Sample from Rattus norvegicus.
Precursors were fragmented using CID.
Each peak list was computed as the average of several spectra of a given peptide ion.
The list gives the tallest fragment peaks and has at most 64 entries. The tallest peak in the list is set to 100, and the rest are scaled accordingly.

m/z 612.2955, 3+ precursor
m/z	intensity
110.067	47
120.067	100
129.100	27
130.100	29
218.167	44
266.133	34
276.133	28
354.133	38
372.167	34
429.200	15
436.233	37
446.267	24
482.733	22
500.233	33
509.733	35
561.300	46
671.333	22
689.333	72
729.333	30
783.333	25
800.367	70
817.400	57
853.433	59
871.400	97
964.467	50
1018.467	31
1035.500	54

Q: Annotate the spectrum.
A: 129.100: y1-H2O+ | 276.133: FQ internal | 372.167: b3+ | 429.200: QQTA internal | 446.267: y4+ | 482.733: y8++ | 500.233: b4+ | 509.733: b9++ | 561.300: y5+ | 671.333: y6-H2O+ | 689.333: y6+ | 729.333: b6+ | 783.333: b7-NH3+ | 800.367: b7+ | 817.400: y7+ | 871.400: b8+ | 964.467: y8+ | 1018.467: b9+ | 1035.500: y9+

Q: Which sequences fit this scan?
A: AYHQQTAAFQQDLDAK (almost certain, 99%)

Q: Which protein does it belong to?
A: Coiled-coil domain-containing protein 127 (Ccdc127, Q6PEB9), residues 58 to 73.